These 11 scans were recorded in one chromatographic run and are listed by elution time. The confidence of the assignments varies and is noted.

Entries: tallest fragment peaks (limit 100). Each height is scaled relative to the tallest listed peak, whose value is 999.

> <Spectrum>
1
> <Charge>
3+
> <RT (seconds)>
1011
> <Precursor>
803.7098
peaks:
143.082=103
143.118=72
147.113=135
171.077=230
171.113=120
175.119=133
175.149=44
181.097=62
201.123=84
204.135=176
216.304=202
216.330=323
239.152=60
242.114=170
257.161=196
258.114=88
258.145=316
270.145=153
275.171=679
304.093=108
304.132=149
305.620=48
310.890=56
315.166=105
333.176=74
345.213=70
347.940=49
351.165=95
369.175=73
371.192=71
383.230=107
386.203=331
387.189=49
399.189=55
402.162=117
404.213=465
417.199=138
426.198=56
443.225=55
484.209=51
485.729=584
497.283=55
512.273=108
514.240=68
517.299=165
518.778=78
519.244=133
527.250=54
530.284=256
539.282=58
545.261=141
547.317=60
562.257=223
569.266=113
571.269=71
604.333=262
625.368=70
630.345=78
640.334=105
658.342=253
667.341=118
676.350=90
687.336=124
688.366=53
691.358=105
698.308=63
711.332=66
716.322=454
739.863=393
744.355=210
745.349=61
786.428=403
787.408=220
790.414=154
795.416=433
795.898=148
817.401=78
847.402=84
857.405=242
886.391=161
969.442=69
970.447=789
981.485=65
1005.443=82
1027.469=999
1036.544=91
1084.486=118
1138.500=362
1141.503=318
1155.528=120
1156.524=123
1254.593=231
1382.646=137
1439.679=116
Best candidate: GDTGAKGEP[Oxidation]GPTGIQGP[Oxidation]P[Oxidation]GPAGEEGK
Match confidence: 75%
Labelled peaks:
| m/z | ion |
|---|---|
| 143.082 | internal-P[Oxidation]G-28 |
| 143.118 | internal-GI-28 |
| 147.113 | y1 |
| 171.077 | internal-P[Oxidation]G |
| 171.113 | internal-GI |
| 204.135 | y2 |
| 257.161 | internal-GAK |
| 315.166 | y3-18 |
| 333.176 | y3 |
| 369.175 | internal-P[Oxidation]GPT |
| 386.203 | internal-AKGE |
| 402.162 | b5 |
| 426.198 | internal-P[Oxidation]GPTG |
| 485.729 | y10^2+ |
| 514.240 | y11^2+ |
| 519.244 | y5 |
| 539.282 | internal-P[Oxidation]GPTGI |
| 562.257 | b13-18^2+ |
| 569.266 | b7-18 |
| 571.269 | b13^2+ |
| 687.336 | y7 |
| 698.308 | b8-18 |
| 711.332 | b16-18^2+ |
| 716.322 | b8 |
| 744.355 | y8 |
| 847.402 | y18^2+ |
| 857.405 | y9 |
| 886.391 | b10 |
| 970.447 | y10 |
| 1027.469 | y11 |
| 1084.486 | b12 |
| 1138.500 | y12-17 |
| 1141.503 | b13 |
| 1155.528 | y12 |
| 1156.524 | y12 13C |
| 1254.593 | b14 |
| 1382.646 | b15 |
| 1439.679 | b16 |

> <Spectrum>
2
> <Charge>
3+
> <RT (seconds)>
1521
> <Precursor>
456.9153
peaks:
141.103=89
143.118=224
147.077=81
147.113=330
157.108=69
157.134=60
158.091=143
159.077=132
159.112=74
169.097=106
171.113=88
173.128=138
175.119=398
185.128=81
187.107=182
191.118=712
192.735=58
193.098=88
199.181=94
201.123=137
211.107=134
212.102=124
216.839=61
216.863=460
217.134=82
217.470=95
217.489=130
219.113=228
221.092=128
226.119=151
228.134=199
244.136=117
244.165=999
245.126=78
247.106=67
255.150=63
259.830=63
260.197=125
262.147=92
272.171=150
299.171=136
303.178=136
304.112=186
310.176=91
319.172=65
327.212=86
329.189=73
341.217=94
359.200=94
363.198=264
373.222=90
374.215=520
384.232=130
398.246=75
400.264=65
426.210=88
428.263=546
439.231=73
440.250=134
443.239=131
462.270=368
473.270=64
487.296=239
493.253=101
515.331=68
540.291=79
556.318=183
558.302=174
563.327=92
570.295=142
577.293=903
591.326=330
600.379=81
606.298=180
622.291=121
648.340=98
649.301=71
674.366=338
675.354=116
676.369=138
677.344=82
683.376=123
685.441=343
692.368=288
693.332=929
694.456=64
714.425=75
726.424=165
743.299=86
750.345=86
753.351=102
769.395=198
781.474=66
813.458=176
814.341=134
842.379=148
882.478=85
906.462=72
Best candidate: RVTAYTVDVTSR via the M+1 peak
Match confidence: 99%
Modifications: none
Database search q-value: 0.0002
Order not fixed by the main ion series: R1-A4
Labelled peaks:
| m/z | ion |
|---|---|
| 157.108 | y1-18 |
| 158.091 | y1-17 |
| 175.119 | y1 |
| 244.136 | y2-18 |
| 245.126 | y2-17 |
| 262.147 | y2 |
| 363.198 | y3 |
| 400.264 | a4 |
| 428.263 | b4 |
| 462.270 | y4 |
| 563.327 | a5 |
| 577.293 | y5 |
| 591.326 | b5 |
| 674.366 | b6-18 |
| 675.354 | b6-17 |
| 676.369 | y6 |
| 692.368 | b6 |
| 906.462 | b8 |

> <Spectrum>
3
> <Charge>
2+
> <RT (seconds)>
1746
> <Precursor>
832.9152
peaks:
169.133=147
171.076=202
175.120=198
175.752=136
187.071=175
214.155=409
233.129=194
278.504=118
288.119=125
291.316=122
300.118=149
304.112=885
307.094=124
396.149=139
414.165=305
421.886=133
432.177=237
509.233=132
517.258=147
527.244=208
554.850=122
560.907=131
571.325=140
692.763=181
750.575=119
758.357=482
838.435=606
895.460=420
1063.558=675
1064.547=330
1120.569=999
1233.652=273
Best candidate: GSTGEIGPAGPP[Oxidation]GP[Oxidation]P[Oxidation]GLR
Match confidence: 35%
Labelled peaks:
| m/z | ion |
|---|---|
| 171.076 | internal-P[Oxidation]G |
| 175.120 | y1 |
| 187.071 | internal-GE |
| 288.119 | internal-TGE |
| 414.165 | b5-18 |
| 432.177 | b5 |
| 527.244 | b6-18 |
| 571.325 | y5 |
| 838.435 | y8 |
| 895.460 | y9 |
| 1063.558 | y11 |
| 1120.569 | y12 |
| 1233.652 | y13 |

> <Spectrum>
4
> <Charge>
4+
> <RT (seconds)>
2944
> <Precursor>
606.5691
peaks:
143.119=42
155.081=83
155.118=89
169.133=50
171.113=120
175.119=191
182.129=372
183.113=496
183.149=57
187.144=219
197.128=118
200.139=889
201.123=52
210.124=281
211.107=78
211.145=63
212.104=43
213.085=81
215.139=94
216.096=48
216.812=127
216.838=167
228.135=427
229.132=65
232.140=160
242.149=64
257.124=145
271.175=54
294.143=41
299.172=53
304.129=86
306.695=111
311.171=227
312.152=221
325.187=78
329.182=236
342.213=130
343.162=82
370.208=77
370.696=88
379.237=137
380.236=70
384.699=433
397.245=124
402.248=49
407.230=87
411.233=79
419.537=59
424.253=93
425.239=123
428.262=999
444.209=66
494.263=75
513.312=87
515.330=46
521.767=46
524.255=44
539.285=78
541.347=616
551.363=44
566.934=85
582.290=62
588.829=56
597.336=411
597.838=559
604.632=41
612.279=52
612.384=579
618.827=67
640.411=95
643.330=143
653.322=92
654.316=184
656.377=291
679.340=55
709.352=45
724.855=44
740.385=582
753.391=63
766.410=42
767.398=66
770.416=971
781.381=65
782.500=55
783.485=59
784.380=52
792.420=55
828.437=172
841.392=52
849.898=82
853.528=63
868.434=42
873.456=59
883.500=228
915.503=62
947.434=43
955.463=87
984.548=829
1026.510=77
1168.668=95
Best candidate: RGWRPN[Deamidated]SREDSVEAGLPLQVR
Match confidence: 90%
Modifications: deamidation on N6
Precursor mass error: +0.3 ppm
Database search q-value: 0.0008
Order not fixed by the main ion series: R1-N6, S7-D10, S11-E13, Q19-V20
Labelled peaks:
| m/z | ion |
|---|---|
| 175.119 | y1 |
| 306.695 | y5^2+ |
| 384.699 | b6^2+ |
| 402.248 | y3 |
| 515.330 | y4 |
| 524.255 | b13^3+ |
| 539.285 | b4-17 |
| 566.934 | b15^3+ |
| 604.632 | b16^3+ |
| 612.384 | y5 |
| 782.500 | y7 |
| 828.437 | y15^2+ |
| 841.392 | b15-17^2+ |
| 849.898 | b15^2+ |
| 853.528 | y8 |
| 1168.668 | y11 |

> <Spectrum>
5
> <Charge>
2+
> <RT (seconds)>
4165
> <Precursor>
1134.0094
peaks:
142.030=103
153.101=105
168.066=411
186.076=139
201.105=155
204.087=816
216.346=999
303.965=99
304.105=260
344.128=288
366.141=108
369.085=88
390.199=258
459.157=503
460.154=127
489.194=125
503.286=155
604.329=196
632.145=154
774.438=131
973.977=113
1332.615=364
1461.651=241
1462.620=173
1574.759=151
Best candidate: PMDDSFLEGEEENGLTLNEK
Match confidence: 90%
Modifications: none
Precursor mass error: +4.2 ppm
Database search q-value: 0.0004
Order not fixed by the main ion series: P1-D3, S5-F6, G9-N13, G14-L15, N18-K20
Labelled peaks:
| m/z | ion |
|---|---|
| 201.105 | a2 |
| 344.128 | b3 |
| 390.199 | y3 |
| 459.157 | b4 |
| 503.286 | y4 |
| 604.329 | y5 |
| 774.438 | y7 |
| 1332.615 | y12 |
| 1461.651 | y13 |
| 1574.759 | y14 |

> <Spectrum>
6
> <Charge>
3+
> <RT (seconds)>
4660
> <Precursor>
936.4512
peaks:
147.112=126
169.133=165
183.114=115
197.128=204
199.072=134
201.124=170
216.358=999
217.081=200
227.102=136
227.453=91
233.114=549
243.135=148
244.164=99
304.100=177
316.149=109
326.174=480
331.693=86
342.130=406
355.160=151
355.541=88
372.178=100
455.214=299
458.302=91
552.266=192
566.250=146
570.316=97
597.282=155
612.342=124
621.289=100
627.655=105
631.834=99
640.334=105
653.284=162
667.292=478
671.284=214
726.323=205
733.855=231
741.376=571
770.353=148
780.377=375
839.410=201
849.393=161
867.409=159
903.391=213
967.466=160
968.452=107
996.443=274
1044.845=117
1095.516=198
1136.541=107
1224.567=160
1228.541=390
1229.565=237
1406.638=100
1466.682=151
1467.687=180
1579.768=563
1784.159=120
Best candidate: TGEKPVEPEQELEIPVEPEDISEVD
Match confidence: 90%
Modifications: none
Precursor mass error: +1.2 ppm
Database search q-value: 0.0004
Order not fixed by the main ion series: T1-V6, P8-E9, L12-E13, P15-E17, P18-E23, V24-D25
Labelled peaks:
| m/z | ion |
|---|---|
| 233.114 | y2 |
| 316.149 | internal-DIS |
| 342.130 | internal-PED |
| 355.160 | internal-PEQ |
| 455.214 | internal-VEPE |
| 552.266 | internal-PVEPE |
| 597.282 | internal-PEQEL |
| 612.342 | b6 |
| 667.292 | internal-PVEPED |
| 671.284 | internal-PEDISE |
| 726.323 | internal-PEQELE |
| 733.855 | b13^2+ |
| 741.376 | b7 |
| 903.391 | y8 |
| 967.466 | b9 |
| 1095.516 | b10 |
| 1224.567 | b11 |
| 1228.541 | y11 |
| 1466.682 | b13 |
| 1467.687 | b13 13C |
| 1579.768 | b14 |

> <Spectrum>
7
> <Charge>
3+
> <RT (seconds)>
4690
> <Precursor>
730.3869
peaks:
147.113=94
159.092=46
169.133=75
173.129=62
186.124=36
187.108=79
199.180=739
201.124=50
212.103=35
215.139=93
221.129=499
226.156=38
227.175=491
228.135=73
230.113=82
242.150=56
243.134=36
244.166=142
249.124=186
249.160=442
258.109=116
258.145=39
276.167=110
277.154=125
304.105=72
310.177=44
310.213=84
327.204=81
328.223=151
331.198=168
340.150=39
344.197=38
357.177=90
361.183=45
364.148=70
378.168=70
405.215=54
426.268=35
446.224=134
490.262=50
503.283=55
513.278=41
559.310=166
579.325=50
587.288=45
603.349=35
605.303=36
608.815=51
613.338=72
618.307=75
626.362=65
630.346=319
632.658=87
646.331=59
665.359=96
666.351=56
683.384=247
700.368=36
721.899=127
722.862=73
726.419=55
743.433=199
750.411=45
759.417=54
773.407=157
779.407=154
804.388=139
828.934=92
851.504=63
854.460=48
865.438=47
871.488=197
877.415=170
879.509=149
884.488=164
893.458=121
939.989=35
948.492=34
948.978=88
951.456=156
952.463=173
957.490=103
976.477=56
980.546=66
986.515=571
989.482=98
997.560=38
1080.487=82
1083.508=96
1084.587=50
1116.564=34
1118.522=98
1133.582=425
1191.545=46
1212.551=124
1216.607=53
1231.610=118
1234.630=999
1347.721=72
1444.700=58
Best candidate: RLGYNASDVQSLSALGFVYK via the M+1 peak
Match confidence: 75%
Labelled peaks:
| m/z | ion |
|---|---|
| 147.113 | y1 |
| 310.177 | y2 |
| 587.288 | b5-17 |
| 613.338 | y5 |
| 722.862 | b14-18^2+ |
| 726.419 | y6 |
| 779.407 | b15-18^2+ |
| 877.415 | b8 |
| 884.488 | y8 |
| 939.989 | b18^2+ |
| 948.492 | a9 |
| 976.477 | b9 |
| 980.546 | y9-17 |

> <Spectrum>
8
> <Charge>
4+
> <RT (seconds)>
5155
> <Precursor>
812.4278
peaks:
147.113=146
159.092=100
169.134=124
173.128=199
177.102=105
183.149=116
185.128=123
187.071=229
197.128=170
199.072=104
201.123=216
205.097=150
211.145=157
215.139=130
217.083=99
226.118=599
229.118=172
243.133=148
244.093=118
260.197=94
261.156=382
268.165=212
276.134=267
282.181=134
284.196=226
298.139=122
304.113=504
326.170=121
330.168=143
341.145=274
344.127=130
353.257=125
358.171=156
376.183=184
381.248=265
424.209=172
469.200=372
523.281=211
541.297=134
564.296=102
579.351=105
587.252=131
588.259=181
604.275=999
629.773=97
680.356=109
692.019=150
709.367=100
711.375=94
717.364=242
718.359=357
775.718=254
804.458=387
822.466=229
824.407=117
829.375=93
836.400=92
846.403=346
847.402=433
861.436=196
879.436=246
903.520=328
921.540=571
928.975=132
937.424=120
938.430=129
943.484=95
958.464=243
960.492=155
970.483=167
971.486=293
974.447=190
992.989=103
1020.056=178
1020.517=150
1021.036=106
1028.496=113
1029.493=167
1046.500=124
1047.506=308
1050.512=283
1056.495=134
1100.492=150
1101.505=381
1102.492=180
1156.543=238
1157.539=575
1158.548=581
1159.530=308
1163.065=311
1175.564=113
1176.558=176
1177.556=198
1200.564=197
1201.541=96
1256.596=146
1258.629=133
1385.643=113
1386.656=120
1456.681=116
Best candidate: LPAVPTVGSVPQDQVSNMSITERLEHALEK via the M+1 peak
Match confidence: 90%
Modifications: none
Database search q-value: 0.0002
Order not fixed by the main ion series: L1-P2, P5-T6, V7-S9, P11-Q12, D13-Q14, S16-E29
Labelled peaks:
| m/z | ion |
|---|---|
| 147.113 | y1 |
| 183.149 | a2 |
| 211.145 | b2 |
| 282.181 | b3 |
| 381.248 | b4 |
| 579.351 | b6 |
| 775.718 | y20^3+ |
| 804.458 | b9-18 |
| 822.466 | b9 |
| 879.436 | y15^2+ |
| 903.520 | b10-18 |
| 921.540 | b10 |
| 928.975 | y16^2+ |
| 1050.512 | y18^2+ |
| 1163.065 | y20^2+ |

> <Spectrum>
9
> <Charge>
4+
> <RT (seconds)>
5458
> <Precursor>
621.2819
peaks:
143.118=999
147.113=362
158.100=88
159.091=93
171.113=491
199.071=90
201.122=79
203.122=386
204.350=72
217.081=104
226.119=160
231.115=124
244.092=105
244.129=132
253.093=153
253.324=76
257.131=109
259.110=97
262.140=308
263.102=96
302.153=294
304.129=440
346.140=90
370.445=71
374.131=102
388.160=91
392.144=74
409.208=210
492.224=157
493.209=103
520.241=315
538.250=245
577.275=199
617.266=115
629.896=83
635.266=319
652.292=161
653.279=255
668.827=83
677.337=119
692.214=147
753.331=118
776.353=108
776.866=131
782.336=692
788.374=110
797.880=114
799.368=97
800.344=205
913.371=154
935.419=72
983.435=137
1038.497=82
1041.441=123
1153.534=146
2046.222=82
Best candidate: no peptide assigned

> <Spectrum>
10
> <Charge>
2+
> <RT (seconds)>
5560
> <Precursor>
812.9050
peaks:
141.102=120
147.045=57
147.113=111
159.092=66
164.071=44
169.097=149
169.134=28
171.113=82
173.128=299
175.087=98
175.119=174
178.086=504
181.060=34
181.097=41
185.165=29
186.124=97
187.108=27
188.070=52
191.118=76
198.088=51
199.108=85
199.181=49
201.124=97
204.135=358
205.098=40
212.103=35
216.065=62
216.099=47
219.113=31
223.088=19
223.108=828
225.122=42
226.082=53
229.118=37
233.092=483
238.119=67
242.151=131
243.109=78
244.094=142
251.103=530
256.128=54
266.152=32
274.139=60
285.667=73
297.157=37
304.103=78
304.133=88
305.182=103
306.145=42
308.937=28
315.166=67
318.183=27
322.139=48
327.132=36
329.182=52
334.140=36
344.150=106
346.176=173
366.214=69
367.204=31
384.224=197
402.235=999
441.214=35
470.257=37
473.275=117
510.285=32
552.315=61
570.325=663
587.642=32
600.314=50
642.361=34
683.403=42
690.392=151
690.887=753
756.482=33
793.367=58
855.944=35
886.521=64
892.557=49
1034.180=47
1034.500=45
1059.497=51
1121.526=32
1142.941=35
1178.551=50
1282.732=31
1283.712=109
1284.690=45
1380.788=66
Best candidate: VAFC[Carbamidomethyl]FSETIPAPTGK
Match confidence: 99%
Modifications: carbamidomethylation on C4
Precursor mass error: -0.8 ppm
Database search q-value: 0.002
Order not fixed by the main ion series: V1-A2, C4-T8
Labelled peaks:
| m/z | ion |
|---|---|
| 147.113 | y1 |
| 171.113 | b2 |
| 186.124 | y2-18 |
| 187.108 | y2-17 |
| 204.135 | y2 |
| 238.119 | internal-PTG-18 |
| 256.128 | internal-PTG |
| 266.152 | internal-PAP |
| 305.182 | y3 |
| 318.183 | b3 |
| 384.224 | y4-18 |
| 402.235 | y4 |
| 473.275 | y5 |
| 552.315 | y6-18 |
| 570.325 | y6 |
| 683.403 | y7 |

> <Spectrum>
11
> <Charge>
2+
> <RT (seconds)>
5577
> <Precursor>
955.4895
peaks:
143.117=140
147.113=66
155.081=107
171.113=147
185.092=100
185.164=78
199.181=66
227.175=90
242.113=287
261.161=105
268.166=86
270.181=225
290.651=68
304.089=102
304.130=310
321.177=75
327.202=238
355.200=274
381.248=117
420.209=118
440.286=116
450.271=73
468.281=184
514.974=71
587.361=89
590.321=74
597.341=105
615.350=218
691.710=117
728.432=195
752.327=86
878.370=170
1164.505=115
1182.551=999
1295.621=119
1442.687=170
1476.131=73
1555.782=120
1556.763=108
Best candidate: SPGIIFIPGYISNMN[Deamidated]GTK
Match confidence: 85%
Modifications: deamidation on N15
Precursor mass error: -0.6 ppm
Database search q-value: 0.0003
Order not fixed by the main ion series: S1-P2, P8-I11, S12-M14, N15-T17
Labelled peaks:
| m/z | ion |
|---|---|
| 143.117 | internal-GI-28 |
| 147.113 | y1 |
| 155.081 | internal-PG |
| 171.113 | internal-GI |
| 185.092 | b2 |
| 199.181 | internal-II-28 |
| 227.175 | internal-II |
| 242.113 | b3 |
| 261.161 | internal-IF |
| 268.166 | internal-PGI |
| 327.202 | a4 |
| 355.200 | b4 |
| 381.248 | internal-PGII |
| 420.209 | y4 |
| 440.286 | a5 |
| 450.271 | b5-18 |
| 468.281 | b5 |
| 597.341 | b6-18 |
| 615.350 | b6 |
| 728.432 | b7 |
| 752.327 | y7 |
| 1182.551 | y11 |
| 1295.621 | y12 |
| 1442.687 | y13 |
| 1555.782 | y14 |

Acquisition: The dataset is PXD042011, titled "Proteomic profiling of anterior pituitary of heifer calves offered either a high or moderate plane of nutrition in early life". The sample was taken from Bos taurus. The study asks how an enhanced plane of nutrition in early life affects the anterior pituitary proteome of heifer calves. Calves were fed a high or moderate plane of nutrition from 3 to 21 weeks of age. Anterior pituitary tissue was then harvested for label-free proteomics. Sample conditions: material: anterior pituitary; time: 21 weeks of age. Enzyme used for proteolysis: trypsin. Note that the data were acquired on Q Exactive HF with HCD fragmentation.